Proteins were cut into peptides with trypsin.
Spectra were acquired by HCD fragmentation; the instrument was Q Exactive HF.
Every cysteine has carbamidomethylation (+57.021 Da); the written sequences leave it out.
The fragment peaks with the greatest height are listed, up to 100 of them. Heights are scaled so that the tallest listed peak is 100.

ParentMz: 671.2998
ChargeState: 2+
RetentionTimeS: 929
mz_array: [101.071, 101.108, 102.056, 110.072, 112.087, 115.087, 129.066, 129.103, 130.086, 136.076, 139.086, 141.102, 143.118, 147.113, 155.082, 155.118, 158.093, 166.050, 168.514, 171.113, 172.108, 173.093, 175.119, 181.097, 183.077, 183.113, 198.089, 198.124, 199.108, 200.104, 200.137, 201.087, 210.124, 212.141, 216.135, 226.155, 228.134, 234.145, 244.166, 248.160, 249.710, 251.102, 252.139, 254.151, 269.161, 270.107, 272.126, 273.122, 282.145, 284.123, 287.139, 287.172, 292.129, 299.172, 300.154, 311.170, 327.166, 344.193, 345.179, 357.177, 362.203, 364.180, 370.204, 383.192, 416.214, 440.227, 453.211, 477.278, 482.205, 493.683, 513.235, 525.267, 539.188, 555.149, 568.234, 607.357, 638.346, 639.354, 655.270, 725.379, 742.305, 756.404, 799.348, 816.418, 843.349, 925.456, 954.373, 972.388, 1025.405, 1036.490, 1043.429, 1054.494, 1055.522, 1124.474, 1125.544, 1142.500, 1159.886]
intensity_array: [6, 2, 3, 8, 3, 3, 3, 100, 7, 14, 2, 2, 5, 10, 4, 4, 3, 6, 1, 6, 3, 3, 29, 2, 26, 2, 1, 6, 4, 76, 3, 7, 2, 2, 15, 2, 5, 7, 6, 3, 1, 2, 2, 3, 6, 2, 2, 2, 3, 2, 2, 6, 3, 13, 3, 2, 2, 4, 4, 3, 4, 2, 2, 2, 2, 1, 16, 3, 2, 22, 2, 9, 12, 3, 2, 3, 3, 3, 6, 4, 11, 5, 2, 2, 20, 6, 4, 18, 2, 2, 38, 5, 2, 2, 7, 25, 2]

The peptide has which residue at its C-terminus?
The residue is arginine (R).

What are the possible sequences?
AQVAETSSDYDR, 99%

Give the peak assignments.
y1 (175.119), y3 (453.211), y4 (568.234), y5 (655.270), y6 (742.305), y7 (843.349), y8 (972.388), y9 (1043.429), y10 (1142.500), b2 (200.104), b3 (299.172), y1-NH3 (158.093), y2-NH3 (273.122), b2-NH3 (183.077), b3-NH3 (282.145), a2 (172.108), internal VA-CO (143.118), internal VA (171.113), internal AE-CO (173.093), internal AE (201.087), internal QV (228.134), internal VAE (300.154), Q immonium (101.071), E immonium (102.056), R-NH3 immonium (112.087), Y immonium (136.076)
Looks chimeric with: SKAEAESLYQSK (2+), giving y1 (147.113), b2 (216.135), y2 (234.145), b3 (287.172), y3 (362.203), b4 (416.214), y4 (525.267), y10 (1125.544)